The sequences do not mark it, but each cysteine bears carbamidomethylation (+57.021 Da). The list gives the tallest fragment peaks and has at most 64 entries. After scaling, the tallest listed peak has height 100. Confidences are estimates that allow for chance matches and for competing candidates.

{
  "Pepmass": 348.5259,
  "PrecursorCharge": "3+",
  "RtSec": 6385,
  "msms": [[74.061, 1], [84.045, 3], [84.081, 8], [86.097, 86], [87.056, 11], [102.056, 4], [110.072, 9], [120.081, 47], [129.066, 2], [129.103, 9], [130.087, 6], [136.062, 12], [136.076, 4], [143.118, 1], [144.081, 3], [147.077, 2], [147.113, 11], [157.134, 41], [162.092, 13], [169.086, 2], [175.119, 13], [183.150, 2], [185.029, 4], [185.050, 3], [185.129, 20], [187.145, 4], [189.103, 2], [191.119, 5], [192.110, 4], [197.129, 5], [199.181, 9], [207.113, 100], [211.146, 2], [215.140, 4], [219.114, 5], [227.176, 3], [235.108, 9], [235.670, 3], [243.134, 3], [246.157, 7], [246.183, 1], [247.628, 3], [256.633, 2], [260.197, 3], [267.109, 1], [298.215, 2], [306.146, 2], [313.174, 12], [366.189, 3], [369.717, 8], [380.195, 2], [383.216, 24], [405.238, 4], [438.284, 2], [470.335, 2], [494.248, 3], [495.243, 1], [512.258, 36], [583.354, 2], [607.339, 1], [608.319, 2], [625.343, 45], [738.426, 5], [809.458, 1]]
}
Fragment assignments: {"y1 +R": 175.119, "y2 +A": 246.157, "y3 +H": 383.216, "y3(2+)": 192.110, "y4 +E": 512.258, "y4(2+)": 256.633, "y5 +L": 625.343, "y5(2+)": 313.174, "y6 +L": 738.426, "y6(2+)": 369.717, "y7 +A": 809.458, "y7(2+)": 405.238, "b2 +SF": 235.108, "b3 +A": 306.146, "y3-NH3": 366.189, "y4-H2O": 494.248, "y4-H2O(2+)": 247.628, "y5-NH3": 608.319, "a2": 207.113, "internal AL-CO": 157.134, "internal AL": 185.129, "internal FA-CO": 191.119, "internal LL-CO": 199.181, "internal LE-CO": 215.140, "internal FA": 219.114, "internal LL": 227.176, "internal LE": 243.134, "internal EH": 267.109, "internal ALL": 298.215, "internal LEH": 380.195, "imm E-H2O": 84.045, "imm L/I": 86.097, "imm E": 102.056, "imm H": 110.072, "imm F": 120.081}
Rank 1: SFALLEHAR (confidence 99%)
PTMs: none
Chemical formula: C47H74N14O13
Calculated mass: 1042.5560 Da
Intensity explained: 81%
Cleavages seen: 7 of 8
Measured neutral mass: 1042.556 Da

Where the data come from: Organism: Homo sapiens. The sample: material: high-grade serous ovarian tumour tissue; clinical group: high-grade serous ovarian cancer. Enzyme: trypsin. Precursors were fragmented using HCD.